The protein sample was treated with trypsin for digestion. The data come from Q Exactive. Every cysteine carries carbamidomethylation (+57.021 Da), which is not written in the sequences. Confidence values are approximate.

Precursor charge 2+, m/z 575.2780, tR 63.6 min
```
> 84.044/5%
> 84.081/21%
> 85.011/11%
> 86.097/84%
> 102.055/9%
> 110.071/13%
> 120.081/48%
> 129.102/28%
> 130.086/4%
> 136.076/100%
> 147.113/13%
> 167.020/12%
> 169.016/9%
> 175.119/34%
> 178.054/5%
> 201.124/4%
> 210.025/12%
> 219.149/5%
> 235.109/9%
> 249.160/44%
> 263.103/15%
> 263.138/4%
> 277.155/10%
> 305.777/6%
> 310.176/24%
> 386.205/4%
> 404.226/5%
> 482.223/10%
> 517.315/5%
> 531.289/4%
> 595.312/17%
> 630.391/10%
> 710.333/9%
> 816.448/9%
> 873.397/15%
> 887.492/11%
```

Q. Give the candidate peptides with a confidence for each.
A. LYYDIGDYK
Confidence: 99%

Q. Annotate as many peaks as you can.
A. imm. K-NH3 at 84.081 | imm. L/I at 86.097 | y1-H2O at 129.102 | y1-NH3 at 130.086 | imm. Y at 136.076 | y1 at 147.113 | a2 at 249.160 | b2 at 277.155 | y2 at 310.176 | y4 at 482.223 | y5 at 595.312 | y6 at 710.333 | y7 at 873.397

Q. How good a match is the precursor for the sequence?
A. The error is +2.1 ppm relative to the theoretical m/z of 575.2768.

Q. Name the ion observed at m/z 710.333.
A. Identity of m/z 710.333: y6 - the last 6 residues (DIGDYK), charge 1+.

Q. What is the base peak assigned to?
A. It is imm. Y at m/z 136.076: the immonium ion of tyrosine.

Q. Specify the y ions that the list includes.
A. y1, y2, y4, y5, y6 and y7.